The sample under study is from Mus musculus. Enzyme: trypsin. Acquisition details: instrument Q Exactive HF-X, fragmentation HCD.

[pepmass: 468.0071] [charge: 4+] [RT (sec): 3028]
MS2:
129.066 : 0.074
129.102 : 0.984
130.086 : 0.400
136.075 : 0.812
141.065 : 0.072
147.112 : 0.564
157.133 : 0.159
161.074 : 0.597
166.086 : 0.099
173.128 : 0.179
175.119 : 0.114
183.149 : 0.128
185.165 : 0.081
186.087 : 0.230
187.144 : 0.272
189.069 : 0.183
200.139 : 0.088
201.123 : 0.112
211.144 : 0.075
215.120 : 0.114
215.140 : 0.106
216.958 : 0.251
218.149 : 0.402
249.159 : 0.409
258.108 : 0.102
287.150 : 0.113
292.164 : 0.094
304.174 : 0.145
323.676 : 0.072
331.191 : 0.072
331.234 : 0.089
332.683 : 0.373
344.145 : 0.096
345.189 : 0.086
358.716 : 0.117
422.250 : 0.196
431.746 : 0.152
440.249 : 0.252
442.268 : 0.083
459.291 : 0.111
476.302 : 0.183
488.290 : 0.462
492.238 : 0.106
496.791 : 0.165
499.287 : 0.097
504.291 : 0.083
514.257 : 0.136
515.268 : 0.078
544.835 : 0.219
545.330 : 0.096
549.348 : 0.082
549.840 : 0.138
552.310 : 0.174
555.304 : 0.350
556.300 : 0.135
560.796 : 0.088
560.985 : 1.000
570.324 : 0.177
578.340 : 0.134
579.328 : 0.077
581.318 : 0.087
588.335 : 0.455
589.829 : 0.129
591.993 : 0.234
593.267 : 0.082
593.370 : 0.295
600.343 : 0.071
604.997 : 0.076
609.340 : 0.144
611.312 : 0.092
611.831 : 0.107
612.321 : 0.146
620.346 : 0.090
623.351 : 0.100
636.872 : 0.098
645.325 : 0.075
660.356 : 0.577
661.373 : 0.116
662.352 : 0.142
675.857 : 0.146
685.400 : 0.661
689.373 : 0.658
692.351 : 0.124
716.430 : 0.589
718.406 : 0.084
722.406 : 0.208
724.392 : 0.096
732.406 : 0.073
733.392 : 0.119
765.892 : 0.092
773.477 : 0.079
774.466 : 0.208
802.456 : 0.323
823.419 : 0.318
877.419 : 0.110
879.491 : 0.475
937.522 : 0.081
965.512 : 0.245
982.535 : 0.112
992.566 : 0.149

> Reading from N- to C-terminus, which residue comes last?
K = lysine.

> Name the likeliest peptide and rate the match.
GMFRTVGQLYKEQLAK
ID confidence: confident

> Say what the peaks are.
y(1)-H2O 129.102
y(1)-NH3 130.086
imm. Y 136.075
y(1) 147.112
a(2) 161.074
b(2) 189.069
y(2)-H2O 200.139
y(2)-NH3 201.123
y(2) 218.149
y(3) 331.234
y(6) 2+ 358.716
y(7) 2+ 440.249
y(4)-NH3 442.268
y(4) 459.291
b(4) 492.238
y(8) 2+ 496.791
KEQL internal 499.287
FRTV internal 504.291
y(9)-NH3 2+ 552.310
y(14) 3+ 560.985
y(5)-H2O 570.324
y(5) 588.335
b(6) 692.351
y(6) 716.430
y(7) 879.491
y(8) 992.566